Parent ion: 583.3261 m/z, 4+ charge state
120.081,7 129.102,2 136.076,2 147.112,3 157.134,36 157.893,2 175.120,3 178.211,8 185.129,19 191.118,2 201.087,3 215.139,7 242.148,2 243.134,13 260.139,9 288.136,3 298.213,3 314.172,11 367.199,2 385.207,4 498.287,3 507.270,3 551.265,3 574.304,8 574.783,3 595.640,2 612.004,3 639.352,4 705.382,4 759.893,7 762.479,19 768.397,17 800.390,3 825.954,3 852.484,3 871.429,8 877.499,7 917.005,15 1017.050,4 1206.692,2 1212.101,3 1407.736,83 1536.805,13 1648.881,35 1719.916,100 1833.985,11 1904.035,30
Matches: {"AILEAIALQPHERDEIIATAR": "90%"}
Mods: none | Chemical formula: C102H172N30O32 | Precursor error: -0.0 ppm | Share of listed intensity explained: 73% | Cleavages seen: 9 of 20 | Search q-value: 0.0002 | Protein match: GDP-Man:Man(3)GlcNAc(2)-PP-Dol alpha-1,2-mannosyltransferase (LOC113500338, A0A7E5W9L7) | Protein positions: 445-465 | Species: Trichoplusia ni
Identified fragments:
y1	175.120
y12	1407.736
y13++	768.397
y14	1648.881
y15	1719.916
y16++	917.005
y17	1904.035
y18++	1017.050
b2	185.129
b3	298.213
y13-NH3++	759.893
a2	157.134
EA internal	201.087
LE-CO internal	215.139
LQ internal	242.148
LE internal	243.134
LEA internal	314.172
EAIA internal	385.207

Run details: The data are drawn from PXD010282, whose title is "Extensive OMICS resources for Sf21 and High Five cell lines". Organisms in this study: Spodoptera frugiperda and Trichoplusia ni. Recorded for this sample: strain: High Five; material: cells; extract: tryptic peptides, high pH reversed-phase prefractionated; method: MaxQuant Andromeda peak list, HCD FTMS. Digestion enzyme: trypsin. These are deconvoluted peaks, so an ion of higher charge, the precursor included, can appear at its 1+ m/z.